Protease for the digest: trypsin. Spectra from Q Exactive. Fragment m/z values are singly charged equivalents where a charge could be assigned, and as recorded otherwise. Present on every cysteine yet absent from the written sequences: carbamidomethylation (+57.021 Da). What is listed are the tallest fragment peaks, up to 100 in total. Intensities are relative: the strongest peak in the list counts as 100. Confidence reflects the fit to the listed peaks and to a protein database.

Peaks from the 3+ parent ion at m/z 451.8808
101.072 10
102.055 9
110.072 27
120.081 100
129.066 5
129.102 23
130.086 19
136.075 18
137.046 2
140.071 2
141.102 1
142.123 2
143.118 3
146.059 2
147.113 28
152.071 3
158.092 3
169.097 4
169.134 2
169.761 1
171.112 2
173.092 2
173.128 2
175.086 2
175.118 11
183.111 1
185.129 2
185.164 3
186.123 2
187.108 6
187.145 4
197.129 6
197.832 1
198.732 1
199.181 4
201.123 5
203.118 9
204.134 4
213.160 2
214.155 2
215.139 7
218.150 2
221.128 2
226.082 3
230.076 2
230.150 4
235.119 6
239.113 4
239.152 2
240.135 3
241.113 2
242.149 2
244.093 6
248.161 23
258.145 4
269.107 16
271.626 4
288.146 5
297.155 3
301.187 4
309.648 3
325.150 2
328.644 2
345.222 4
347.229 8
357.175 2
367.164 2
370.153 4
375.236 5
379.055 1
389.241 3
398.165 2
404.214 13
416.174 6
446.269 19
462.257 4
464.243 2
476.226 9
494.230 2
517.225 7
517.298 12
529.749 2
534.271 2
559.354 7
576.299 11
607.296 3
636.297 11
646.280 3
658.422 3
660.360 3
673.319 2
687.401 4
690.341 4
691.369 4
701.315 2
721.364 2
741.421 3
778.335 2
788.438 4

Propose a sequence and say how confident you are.
FMHTFNNDVTK
Match probability: 0.99
Close rivals: -

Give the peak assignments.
{"110.07": "Imm-H", "120.08": "Imm-F", "129.10": "y1-18", "130.09": "y1-17", "147.11": "y1", "173.13": "internal VT-28", "183.11": "internal VT-18", "201.12": "internal VT", "230.08": "internal ND", "230.15": "y2-18", "239.11": "internal HT", "241.11": "internal MH-28", "248.16": "y2", "269.11": "internal MH", "347.23": "y3", "370.15": "internal MHT", "398.17": "b3-18", "416.17": "b3", "462.26": "y4", "517.23": "b4", "529.75": "y9-17^2+", "576.30": "y5", "646.28": "b5-18", "673.32": "y6-17", "690.34": "y6", "778.34": "b6"}

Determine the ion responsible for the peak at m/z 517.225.
The peak at m/z 517.225 is assigned to b4, which represents the first 4 residues (FMHT), charge 1+.

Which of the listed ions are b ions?
b3, b4 and b6.

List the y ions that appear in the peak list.
y1, y2, y3, y4, y5 and y6.